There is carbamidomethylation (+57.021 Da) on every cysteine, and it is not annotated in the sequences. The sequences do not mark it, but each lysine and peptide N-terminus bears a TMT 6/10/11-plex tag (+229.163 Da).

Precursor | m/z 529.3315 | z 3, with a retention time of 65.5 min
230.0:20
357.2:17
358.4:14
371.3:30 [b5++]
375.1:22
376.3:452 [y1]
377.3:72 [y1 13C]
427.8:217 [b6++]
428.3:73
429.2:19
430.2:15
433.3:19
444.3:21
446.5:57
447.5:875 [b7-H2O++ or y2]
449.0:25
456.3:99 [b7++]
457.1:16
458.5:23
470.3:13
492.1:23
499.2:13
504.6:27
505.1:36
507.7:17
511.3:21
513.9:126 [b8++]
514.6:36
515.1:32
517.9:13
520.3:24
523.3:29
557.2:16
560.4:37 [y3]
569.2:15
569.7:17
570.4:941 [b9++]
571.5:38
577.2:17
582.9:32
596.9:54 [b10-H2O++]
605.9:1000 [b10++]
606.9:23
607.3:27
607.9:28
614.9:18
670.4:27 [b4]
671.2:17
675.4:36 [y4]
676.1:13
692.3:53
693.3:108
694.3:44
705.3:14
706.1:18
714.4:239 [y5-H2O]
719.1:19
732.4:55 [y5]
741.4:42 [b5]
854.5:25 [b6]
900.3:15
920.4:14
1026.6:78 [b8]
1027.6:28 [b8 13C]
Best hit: NNVLALGDLAK, 99%
Calculated mass: 1584.9605 Da | Share of listed intensity explained: 79% | Protein: Probable hydrolase YcaC (ycaC, P21367) | Residues: 38-48 | Residues whose order the peaks leave open: N1-L4

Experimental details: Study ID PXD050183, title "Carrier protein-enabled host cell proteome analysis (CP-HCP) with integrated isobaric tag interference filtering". Species: Escherichia coli. Sample details: strain: DH5-alpha; material: cell lysate digest; medium: LB broth. Enzymatic digestion was performed using trypsin. Setup: Orbitrap Fusion, CID. Fragments were measured at unit resolution, so match them within 0.5 m/z.